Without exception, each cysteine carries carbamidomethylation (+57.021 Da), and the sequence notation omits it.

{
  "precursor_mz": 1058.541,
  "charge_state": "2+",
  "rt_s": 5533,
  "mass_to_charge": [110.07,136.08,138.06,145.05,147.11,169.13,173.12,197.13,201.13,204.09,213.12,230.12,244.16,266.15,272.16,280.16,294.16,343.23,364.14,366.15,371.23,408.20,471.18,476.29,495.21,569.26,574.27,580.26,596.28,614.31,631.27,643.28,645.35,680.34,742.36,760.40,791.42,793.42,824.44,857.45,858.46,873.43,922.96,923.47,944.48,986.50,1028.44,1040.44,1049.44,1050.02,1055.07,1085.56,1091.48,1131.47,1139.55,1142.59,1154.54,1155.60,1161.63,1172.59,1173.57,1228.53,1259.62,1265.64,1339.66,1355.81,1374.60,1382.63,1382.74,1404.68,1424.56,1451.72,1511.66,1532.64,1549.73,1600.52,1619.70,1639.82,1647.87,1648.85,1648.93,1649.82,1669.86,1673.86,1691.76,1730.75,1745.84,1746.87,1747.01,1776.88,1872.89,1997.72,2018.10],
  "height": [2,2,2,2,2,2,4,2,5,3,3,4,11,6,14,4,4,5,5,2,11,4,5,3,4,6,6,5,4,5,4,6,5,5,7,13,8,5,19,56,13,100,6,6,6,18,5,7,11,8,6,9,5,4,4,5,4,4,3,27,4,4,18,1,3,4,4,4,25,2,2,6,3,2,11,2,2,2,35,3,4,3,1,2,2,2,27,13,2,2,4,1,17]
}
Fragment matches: 873.43: y16^2+; 857.45: y8; 1647.87: y16-H3PO4; 1745.84: y16; 1172.59: y11; 1382.74: y13; 824.44: y16-H3PO4^2+; 986.50: y9; 1259.62: b12; 272.16: b3; 760.40: y7; 1549.73: y14; 244.16: y2; 371.23: b4; 1085.56: y10; 1050.02: parent-NH3^2+; 922.96: y17^2+; 944.48: b9; 201.13: b2; 645.35: y6-H2O; 343.23: a4; 1872.89: b18; 1161.63: b12-H3PO4; 169.13: int VP-CO; 197.13: int VP; 1673.86: b17-H3PO4
Peptide: TVAVPVS(ph)PISVEPPNFGTPK [99%]
Modified residues: phosphorylation on S7; Molecular formula: C94H151N22O31P; Calculated monoisotopic mass: 2115.0653 Da; Explained intensity: 60%; Backbone bonds with an ion: 11 of 19; Residues whose order the peaks leave open: T1-V2, P5-V6, P8-I9, P14-T18, P19-K20

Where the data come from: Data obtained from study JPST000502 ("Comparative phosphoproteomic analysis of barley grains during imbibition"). The sample: organism: Hordeum vulgare; strain: Golden Promise; material: embryo; extract: phosphopeptide enrichment (HAMMOC, titania). The proteins underwent trypsin digestion. The mass spectrometer used for acquisition was TripleTOF 5600.